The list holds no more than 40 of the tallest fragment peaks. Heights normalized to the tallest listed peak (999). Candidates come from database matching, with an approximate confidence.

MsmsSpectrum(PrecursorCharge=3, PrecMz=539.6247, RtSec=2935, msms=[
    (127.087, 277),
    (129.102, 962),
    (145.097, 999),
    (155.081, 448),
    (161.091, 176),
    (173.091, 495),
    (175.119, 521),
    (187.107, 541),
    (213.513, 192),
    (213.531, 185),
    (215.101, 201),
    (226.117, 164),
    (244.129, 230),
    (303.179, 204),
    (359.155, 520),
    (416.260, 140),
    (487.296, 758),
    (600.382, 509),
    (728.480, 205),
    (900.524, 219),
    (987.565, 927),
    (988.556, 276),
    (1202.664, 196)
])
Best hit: ATSGVDVSGDKIALQR
Reliability: 99%
Mods: none; Elemental formula: C67H117N21O25; Intensity explained: 74%; Cleavages seen: 9 of 15
Ion assignments: 175.119: y1; 303.179: y2; 416.260: y3; 487.296: y4; 600.382: y5; 728.480: y6; 900.524: y8; 987.565: y9; 173.091: b2; 155.081: b2-H2O; 145.097: a2; 187.107: VS internal; 215.101: VD internal; 244.129: DK internal; 359.155: SGVD internal

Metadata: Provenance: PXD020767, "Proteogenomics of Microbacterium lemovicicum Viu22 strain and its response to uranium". The sample derives from Microbacterium sp. LEw-1055. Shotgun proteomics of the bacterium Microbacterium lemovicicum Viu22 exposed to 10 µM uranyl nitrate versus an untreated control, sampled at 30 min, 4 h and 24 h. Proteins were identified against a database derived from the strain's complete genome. Sample conditions: strain: Viu22. The sample was digested using trypsin. The instrument in this experiment was Q Exactive HF.